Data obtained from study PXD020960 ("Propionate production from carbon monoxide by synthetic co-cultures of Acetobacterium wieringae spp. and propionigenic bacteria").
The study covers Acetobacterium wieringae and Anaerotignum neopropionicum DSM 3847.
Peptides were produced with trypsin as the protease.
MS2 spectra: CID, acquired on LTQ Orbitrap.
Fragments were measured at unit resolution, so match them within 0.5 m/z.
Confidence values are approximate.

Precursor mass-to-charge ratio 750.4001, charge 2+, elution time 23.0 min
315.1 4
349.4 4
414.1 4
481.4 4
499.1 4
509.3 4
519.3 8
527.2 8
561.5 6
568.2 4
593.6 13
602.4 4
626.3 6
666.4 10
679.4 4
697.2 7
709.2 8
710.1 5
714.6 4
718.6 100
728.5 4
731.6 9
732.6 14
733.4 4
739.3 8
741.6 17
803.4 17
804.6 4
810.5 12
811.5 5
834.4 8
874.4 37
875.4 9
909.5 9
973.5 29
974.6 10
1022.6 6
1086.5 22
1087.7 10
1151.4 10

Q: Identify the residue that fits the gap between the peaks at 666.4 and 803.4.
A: Delta = 137.0; match: histidine (H) (residue mass 137.1).

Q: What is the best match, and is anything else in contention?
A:
#1 AGADVLVAHM[Oxidation]GLTTK [0.99]

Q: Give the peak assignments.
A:
- y8, 874.4
- y9, 973.5
- y10, 1086.5
- y7, 803.4
- precursor-H2O²⁺, 741.6
- y11²⁺, 593.6
- b12, 1151.4
- y6, 666.4
- y9 isotope, 974.6
- y8 isotope, 875.4
- b9, 834.4
- y5, 519.3
- b6, 527.2
- b8, 697.2
- b7, 626.3
- b4, 315.1
- y7 isotope, 804.6
- b5, 414.1
- b8-H2O, 679.4
- b6-H2O, 509.3

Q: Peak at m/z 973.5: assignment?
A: At m/z 973.5 the ion is y9, which denotes the last 9 residues (VAHMGLTTK), charge 1+.

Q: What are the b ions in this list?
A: b4, b5, b6, b7, b8, b9 and b12.

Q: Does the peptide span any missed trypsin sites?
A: None present.

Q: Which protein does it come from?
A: Phosphoenolpyruvate hydrolase family protein (ACWI_08350, A0A1F2PK07, Acetobacterium wieringae), residues 174 to 188.